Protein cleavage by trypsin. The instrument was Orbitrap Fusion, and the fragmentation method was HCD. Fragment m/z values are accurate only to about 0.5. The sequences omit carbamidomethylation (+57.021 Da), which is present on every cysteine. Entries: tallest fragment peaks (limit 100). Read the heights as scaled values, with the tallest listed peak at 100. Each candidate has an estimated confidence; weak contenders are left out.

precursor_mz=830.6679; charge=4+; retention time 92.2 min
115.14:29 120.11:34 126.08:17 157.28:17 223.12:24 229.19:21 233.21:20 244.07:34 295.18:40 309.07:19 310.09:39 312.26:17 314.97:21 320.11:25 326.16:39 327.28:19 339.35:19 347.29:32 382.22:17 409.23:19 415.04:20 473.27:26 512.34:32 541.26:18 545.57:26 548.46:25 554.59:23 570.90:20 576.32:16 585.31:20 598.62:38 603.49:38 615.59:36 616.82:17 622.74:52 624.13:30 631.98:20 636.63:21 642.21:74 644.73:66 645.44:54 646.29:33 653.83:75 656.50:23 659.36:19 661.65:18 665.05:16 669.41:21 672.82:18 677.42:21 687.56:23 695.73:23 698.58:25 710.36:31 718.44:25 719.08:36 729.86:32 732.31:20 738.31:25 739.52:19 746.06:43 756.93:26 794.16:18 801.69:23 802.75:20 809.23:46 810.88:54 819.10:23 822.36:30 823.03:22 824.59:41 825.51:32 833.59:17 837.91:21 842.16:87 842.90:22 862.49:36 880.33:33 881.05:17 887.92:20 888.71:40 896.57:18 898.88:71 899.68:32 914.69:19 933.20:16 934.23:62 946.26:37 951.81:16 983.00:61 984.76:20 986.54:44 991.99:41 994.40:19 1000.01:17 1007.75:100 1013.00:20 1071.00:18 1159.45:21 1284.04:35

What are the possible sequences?
MYIHTSFPNNTFALGLDDPGTILWQDKPK
Chance of being right: 0.99
Other possibilities: none found

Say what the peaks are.
y18²⁺ 1007.75
y15²⁺ 842.16
b11²⁺ 653.83
y16²⁺ 898.88
y17²⁺ 934.23
b2 295.18
b10²⁺ 603.49
y5 615.59
immonium F 120.11
y2 244.07
b7 880.33
y13²⁺ 756.93
y7 914.69

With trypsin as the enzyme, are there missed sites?
None.

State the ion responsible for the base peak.
The peak at m/z 1007.75 is the ion y18²⁺, which here means the last 18 residues (FALGLDDPGTILWQDKPK), charge 2+.